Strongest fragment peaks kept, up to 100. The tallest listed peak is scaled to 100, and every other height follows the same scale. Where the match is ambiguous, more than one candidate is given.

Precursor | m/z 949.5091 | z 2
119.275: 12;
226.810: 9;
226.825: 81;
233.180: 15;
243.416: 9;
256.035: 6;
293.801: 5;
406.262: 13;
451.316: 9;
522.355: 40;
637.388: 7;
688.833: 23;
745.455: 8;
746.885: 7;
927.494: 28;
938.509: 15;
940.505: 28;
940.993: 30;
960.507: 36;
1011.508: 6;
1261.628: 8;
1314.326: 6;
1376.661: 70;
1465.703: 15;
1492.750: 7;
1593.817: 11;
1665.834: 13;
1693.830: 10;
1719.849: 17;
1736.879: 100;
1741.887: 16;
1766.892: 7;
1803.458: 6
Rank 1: (+304.21)-TPGREDATEDAK(+304.21), probability 90%
Molecular formula: C67[13C]14H134N18[15N]4O29
Monoisotopic mass: 1897.0038 Da
Bonds covered: 5 of 11
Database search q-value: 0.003
Measured neutral mass: 1897.004 Da
Order not fixed by the main ion series: P2-D6, A7-E9
Marked peaks: b10 (1376.661); y2 (522.355); b6 (960.507); precursor-NH3 2+ (940.993); precursor-H2O 2+ (940.505); b10 2+ (688.833); y6 (938.509); b1 (406.262); y1 (451.316); b9 (1261.628); y11 2+ (746.885); y3 (637.388); y11 (1492.750)

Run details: The peptides result from digestion with trypsin. Instrument = Orbitrap Fusion Lumos.